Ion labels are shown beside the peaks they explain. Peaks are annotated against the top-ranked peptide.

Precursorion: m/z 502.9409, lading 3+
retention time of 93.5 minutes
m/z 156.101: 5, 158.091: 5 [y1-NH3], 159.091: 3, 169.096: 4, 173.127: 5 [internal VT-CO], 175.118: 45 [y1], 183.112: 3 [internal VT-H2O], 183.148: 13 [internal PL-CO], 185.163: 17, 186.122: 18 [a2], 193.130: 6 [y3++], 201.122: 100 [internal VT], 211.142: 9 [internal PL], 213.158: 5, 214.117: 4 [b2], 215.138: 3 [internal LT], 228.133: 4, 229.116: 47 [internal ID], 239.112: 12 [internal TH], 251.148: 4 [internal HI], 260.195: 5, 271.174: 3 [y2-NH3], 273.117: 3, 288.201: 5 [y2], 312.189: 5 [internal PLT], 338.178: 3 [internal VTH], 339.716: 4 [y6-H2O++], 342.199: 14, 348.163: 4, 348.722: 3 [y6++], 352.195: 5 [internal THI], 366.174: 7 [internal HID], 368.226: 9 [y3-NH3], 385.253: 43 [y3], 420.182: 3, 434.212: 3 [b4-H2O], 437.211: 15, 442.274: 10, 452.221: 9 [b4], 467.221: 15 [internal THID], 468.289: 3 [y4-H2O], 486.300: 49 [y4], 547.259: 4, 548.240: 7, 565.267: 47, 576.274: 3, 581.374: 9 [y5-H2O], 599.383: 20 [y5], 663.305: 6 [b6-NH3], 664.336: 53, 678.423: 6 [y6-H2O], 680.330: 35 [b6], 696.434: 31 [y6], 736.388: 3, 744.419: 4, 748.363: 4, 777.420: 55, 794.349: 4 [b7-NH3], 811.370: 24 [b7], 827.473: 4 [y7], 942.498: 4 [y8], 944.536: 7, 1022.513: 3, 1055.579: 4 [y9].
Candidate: NVTHIDMPLTPLR
Confidence: 0.99
Modified residues: none
Chemical formula: C66H111N19O19S
Monoisotopic mass: 1505.8024 Da
Precursor error: -1.0 ppm
Intensity explained: 68%
Bond coverage: 10 of 12
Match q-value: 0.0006
Precursor neutral mass: 1505.801 Da
Order not fixed by the main ion series: N1-V2, T3-H4

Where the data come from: Enzyme: trypsin. MS used: Q Exactive.